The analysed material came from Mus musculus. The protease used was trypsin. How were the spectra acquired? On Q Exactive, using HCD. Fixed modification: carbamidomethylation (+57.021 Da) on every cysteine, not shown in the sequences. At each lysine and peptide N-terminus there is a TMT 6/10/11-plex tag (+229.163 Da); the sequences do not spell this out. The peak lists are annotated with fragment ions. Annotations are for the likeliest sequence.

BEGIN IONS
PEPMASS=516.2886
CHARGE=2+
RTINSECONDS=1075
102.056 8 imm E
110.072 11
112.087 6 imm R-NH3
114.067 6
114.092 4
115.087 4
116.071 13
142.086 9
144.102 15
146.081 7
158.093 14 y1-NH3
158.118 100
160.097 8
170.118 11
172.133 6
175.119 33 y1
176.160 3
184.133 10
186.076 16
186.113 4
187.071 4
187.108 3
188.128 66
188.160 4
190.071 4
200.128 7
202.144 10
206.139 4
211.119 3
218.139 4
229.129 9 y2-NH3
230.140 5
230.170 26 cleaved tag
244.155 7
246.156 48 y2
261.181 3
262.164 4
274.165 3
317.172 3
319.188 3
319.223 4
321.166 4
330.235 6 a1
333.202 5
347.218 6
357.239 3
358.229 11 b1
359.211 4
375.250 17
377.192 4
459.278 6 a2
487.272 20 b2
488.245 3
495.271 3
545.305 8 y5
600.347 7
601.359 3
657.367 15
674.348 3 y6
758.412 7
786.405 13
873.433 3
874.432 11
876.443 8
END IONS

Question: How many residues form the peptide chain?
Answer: The peptide has 7 residues.

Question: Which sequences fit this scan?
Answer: QELGEAR (near certain, 99%)

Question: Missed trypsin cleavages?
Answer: No missed cleavages.

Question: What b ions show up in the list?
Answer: b1 and b2.

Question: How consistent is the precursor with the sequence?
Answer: Compared with the calculated m/z (516.2878), the error amounts to +1.6 ppm.